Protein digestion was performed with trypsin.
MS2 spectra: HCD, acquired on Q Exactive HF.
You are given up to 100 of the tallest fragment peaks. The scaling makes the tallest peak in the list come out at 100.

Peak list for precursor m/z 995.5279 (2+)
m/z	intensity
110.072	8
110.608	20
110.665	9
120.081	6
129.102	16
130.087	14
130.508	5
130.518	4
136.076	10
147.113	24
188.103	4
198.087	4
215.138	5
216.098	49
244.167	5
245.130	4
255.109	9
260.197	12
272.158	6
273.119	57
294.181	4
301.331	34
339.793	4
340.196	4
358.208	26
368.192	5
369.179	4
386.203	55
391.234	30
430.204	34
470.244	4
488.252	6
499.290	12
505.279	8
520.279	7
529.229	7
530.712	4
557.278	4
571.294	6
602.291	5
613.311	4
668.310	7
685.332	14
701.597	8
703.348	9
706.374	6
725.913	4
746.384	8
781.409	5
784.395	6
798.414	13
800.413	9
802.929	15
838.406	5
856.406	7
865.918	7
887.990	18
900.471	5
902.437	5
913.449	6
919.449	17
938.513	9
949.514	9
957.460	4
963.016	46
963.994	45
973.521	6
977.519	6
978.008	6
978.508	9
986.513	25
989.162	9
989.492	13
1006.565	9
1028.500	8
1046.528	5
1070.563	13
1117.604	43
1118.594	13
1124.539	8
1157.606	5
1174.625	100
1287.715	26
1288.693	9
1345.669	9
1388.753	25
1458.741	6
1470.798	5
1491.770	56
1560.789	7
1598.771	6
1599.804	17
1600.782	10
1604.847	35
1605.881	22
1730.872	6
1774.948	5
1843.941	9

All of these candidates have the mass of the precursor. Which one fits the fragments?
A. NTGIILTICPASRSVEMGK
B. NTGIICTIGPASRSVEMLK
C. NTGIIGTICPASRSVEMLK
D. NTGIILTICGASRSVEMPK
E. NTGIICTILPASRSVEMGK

B, sequence NTGIICTIGPASRSVEMLK.

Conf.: 99%
Fragment annotation:
| m/z | ion |
|---|---|
| 129.102 | y1-H2O+ |
| 130.087 | y1-NH3+ |
| 147.113 | y1+ |
| 188.103 | a2+ |
| 198.087 | b2-H2O+ |
| 215.138 | internal TI |
| 216.098 | b2+ |
| 245.130 | internal ML |
| 255.109 | b3-H2O+ |
| 260.197 | y2+ |
| 272.158 | internal TGI |
| 273.119 | b3+ |
| 358.208 | a4+ |
| 368.192 | b4-H2O+ |
| 369.179 | b4-NH3+ |
| 386.203 | b4+ |
| 391.234 | y3+ |
| 499.290 | b5+ |
| 520.279 | y4+ |
| 602.291 | b6+ |
| 685.332 | b7-H2O+ |
| 703.348 | b7+ |
| 706.374 | y6+ |
| 746.384 | y14++ |
| 798.414 | b8-H2O+ |
| 800.413 | b16++ |
| 802.929 | y15++ |
| 865.918 | b17++ |
| 887.990 | y17++ |
| 938.513 | y18++ |
| 949.514 | y8+ |
| 986.513 | precursor-H2O++ |
| 1117.604 | y10+ |
| 1157.606 | y11-NH3+ |
| 1174.625 | y11+ |
| 1287.715 | y12+ |
| 1388.753 | y13+ |
| 1470.798 | b15+ |
| 1491.770 | y14+ |
| 1599.804 | b16+ |
| 1604.847 | y15+ |
| 1730.872 | b17+ |
| 1774.948 | y17+ |
| 1843.941 | b18+ |